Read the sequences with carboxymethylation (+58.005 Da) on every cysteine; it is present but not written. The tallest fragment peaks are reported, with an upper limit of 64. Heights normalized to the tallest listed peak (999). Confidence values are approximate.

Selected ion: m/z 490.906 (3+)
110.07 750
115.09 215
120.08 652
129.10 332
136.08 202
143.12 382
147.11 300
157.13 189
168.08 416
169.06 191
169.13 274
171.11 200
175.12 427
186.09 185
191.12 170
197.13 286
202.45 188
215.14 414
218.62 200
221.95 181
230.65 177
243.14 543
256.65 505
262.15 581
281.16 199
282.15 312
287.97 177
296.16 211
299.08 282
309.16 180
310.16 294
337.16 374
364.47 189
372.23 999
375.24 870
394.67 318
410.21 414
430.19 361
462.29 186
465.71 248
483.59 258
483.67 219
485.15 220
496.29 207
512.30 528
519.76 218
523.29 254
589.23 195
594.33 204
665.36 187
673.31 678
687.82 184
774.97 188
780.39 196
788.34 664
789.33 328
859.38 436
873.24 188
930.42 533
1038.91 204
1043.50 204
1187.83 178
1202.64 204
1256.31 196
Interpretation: QGLELAADCHLSR
Chance of being right: 99%
Modifications: only the fixed ones; Elemental formula: C60H99N19O22S; Theoretical neutral mass: 1469.6933 Da; Explained intensity: 58%; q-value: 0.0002; From protein: Afadin (AFDN, P55196); Protein positions: 833-845; Taxon: Homo sapiens; Precursor neutral mass: 1469.696 Da; Residues whose order the peaks leave open: Q1-G2, L3-E4
Explained peaks: 110.07 (imm. H), 143.12 (int GL-CO), 168.08 (b2-H2O), 169.06 (b2-NH3), 171.11 (int GL), 175.12 (y1), 186.09 (b2), 215.14 (int LE-CO), 243.14 (int LE), 256.65 (y4^2+), 262.15 (y2), 281.16 (b3-H2O), 282.15 (b3-NH3), 299.08 (int CH), 337.16 (y5^2+), 375.24 (y3), 394.67 (y6^2+), 410.21 (b4-H2O), 430.19 (y7^2+), 465.71 (y8^2+), 485.15 (int ADCH), 512.30 (y4), 523.29 (b5-H2O), 594.33 (b6-H2O), 673.31 (y5), 780.39 (b8-H2O), 788.34 (y6), 859.38 (y7), 930.42 (y8), 1043.50 (y9)

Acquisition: The sample was taken from Homo sapiens. Sample conditions: material: immortalized podocytes, streptavidin pulldown; treatment: BioID bait Cdc42; genotype: nucleotide-free mutant. Proteins were digested with trypsin. Measured on Orbitrap Fusion.